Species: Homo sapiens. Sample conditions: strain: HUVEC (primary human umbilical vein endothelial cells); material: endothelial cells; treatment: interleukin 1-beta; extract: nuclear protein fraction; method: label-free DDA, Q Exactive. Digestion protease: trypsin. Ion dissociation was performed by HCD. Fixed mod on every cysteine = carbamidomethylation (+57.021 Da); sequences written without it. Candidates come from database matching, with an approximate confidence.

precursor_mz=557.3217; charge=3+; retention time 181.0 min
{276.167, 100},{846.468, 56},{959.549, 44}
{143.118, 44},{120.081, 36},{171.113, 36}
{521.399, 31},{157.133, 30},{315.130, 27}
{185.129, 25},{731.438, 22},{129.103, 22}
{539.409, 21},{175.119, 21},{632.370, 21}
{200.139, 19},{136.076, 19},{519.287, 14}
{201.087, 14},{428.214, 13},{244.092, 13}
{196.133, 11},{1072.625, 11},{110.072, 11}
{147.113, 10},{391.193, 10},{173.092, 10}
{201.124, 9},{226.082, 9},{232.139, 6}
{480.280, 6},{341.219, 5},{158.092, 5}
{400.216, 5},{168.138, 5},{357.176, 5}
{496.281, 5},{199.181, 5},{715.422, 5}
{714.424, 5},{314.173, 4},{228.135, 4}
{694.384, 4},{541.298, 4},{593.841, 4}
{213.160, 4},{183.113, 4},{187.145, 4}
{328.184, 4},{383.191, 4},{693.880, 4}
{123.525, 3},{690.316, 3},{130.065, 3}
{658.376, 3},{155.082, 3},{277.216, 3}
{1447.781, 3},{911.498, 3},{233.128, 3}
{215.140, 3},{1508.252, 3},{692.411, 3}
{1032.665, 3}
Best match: VAIAENLLDVIKDTR (prob. 99%)
Modified residues: none
Molecular formula: C73H128N20O24
Monoisotopic mass: 1668.9410 Da
Precursor mass error: +1.3 ppm
Bond coverage: 12 of 14
Protein match: Protein ELYS (AHCTF1, Q8WYP5)
Organism: Homo sapiens
Observed mass: 1668.943 Da
Fragment assignments:
a2+ 143.118
int(AI-CO) 157.133
y1-NH3+ 158.092
b2+ 171.113
int(AE-CO) 173.092
y1+ 175.119
int(AI) 185.129
int(NL-CO) 200.139
int(AE) 201.087
int(VI) 213.160
int(EN-H2O) 226.082
int(NL) 228.135
int(EN) 244.092
y2+ 276.167
int(AEN) 315.130
int(LDV) 328.184
int(NLL) 341.219
int(ENL) 357.176
y3+ 391.193
int(IAEN) 428.214
y8++ 480.280
y4+ 519.287
y10++ 593.841
y5+ 632.370
y12++ 693.880
b7-NH3+ 694.384
y6+ 731.438
y7+ 846.468
y8+ 959.549
y9+ 1072.625